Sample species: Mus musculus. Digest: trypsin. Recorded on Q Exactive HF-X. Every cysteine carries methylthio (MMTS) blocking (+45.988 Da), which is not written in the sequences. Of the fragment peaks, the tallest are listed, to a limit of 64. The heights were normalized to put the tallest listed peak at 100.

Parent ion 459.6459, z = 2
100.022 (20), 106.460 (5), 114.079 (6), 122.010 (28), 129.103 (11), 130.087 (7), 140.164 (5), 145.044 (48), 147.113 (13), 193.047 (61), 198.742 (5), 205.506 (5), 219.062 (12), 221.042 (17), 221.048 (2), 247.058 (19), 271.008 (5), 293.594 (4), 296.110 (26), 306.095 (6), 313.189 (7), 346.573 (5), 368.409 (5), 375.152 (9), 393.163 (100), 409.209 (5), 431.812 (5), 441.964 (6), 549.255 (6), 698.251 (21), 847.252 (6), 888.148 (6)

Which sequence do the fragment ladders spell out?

From precursor m/z 459.6459 and charge 2+, the neutral mass comes to 917.277 Da.

The y-ion series, read from the C-terminus, with a start of 19.018 (water plus a proton):
y1 147.113: +128.095 = K
y2 296.110: +148.997 = C(+45.99)
y3 393.163: +97.053 = P
y? 549.255: +156.092 = a mass that would fit R, or G + V
y? 698.251: +148.996 = C(+45.99)
y? 847.252: +149.001 = C(+45.99)
Interval from the last y ion to the full peptide (MH+): 71.03 = A

Sequence with mass gaps: ACC<gap 156.092>PCK.

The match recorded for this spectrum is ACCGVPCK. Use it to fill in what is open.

GV weighs 156.090, for the gap of 156.092.
The whole peptide comes to 917.276 Da, against 917.277 measured.

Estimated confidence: very high, 99%
Fragment assignments: 129.103 = y1-H2O+, 130.087 = y1-NH3+, 147.113 = y1+, 193.047 = a2+, 219.062 = internal-PC-CO, 221.042 = b2+, 247.058 = internal-PC, 296.110 = y2+, 306.095 = internal-CGV, 375.152 = y3-H2O+, 393.163 = y3+, 549.255 = y5+, 698.251 = y6+, 847.252 = y7+